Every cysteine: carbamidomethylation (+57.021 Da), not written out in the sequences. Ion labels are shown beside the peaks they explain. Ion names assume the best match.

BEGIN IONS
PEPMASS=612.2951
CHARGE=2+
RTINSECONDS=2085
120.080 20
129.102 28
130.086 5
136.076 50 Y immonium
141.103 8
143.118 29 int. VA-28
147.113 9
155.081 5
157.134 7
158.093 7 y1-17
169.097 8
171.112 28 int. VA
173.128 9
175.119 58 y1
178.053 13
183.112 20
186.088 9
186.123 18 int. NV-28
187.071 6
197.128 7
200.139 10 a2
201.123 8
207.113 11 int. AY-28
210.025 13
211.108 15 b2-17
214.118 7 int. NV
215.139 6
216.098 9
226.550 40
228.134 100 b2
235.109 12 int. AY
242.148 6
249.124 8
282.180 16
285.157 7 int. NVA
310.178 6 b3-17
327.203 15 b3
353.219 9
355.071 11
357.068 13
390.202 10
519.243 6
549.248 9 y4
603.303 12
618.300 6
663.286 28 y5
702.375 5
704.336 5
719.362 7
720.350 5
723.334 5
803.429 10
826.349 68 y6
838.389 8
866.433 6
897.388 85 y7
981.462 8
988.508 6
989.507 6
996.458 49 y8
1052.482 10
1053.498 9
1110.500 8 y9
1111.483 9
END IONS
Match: INVAYNCVDR [tentative, 50%]; or LNVAYNCVDR [tentative, 50%]
Leucine and isoleucine cannot be told apart here.

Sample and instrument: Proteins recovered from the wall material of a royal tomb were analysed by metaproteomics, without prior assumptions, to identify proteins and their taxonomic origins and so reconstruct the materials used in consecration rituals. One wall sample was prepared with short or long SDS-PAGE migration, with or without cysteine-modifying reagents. The sample: material: tomb wall material. The protease here was trypsin. The experiment used Orbitrap Exploris 480 as its mass spectrometer.